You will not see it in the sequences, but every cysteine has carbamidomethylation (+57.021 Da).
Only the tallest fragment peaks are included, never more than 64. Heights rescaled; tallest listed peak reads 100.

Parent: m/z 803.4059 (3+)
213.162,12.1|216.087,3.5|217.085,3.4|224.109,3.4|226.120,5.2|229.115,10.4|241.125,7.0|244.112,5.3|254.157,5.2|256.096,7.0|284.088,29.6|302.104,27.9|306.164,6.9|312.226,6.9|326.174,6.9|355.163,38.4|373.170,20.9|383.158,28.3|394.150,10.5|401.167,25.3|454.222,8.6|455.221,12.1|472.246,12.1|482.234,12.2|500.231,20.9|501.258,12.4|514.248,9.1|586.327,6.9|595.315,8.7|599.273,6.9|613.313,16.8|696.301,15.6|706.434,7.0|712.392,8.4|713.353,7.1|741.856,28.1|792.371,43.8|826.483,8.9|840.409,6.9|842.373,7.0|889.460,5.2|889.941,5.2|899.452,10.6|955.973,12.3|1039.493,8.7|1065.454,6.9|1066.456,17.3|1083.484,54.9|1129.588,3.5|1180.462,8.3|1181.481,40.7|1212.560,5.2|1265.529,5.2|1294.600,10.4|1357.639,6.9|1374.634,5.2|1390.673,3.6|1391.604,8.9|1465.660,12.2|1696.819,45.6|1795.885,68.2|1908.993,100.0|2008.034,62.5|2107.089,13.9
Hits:
1. EGDVVIVLTGWRPGSGYTNTMR (0.90)
Modified residues: none | Elemental formula: C105H166N30O33S | Calculated monoisotopic mass: 2407.1954 Da | Error: +0.2 ppm | Share of listed intensity explained: 67% | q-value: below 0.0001 | Precursor neutral mass: 2407.196 Da | Residues whose order the peaks leave open: E1-D3, G10-R12, P13-S15, G16-T20, M21-R22
Marked peaks: 284.088 = b3-H2O, 302.104 = b3, 306.164 = y2, 312.226 = internal VVI, 373.170 = a4, 383.158 = b4-H2O, 401.167 = b4, 482.234 = b5-H2O, 500.231 = b5, 501.258 = internal TGWR, 595.315 = b6-H2O, 613.313 = b6, 712.392 = b7, 741.856 = y13++, 792.371 = y14++, 840.409 = y15-NH3++, 842.373 = y7, 889.460 = y16-H2O++, 889.941 = y16-NH3++, 1066.456 = y10-NH3, 1083.484 = y10, 1465.660 = y13-NH3, 1696.819 = y15, 1795.885 = y16, 1908.993 = y17, 2008.034 = y18, 2107.089 = y19

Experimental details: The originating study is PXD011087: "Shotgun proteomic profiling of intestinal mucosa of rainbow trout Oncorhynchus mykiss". Sampled organism(s): Oncorhynchus mykiss. Sample details: material: posterior intestinal mucosa; treatment: Yersinia ruckeri biotype 2 (A7959-11) bath exposure; time: 3 days post exposure; extract: FASP tryptic digest. Proteins were digested with trypsin. The instrument was TripleTOF 5600.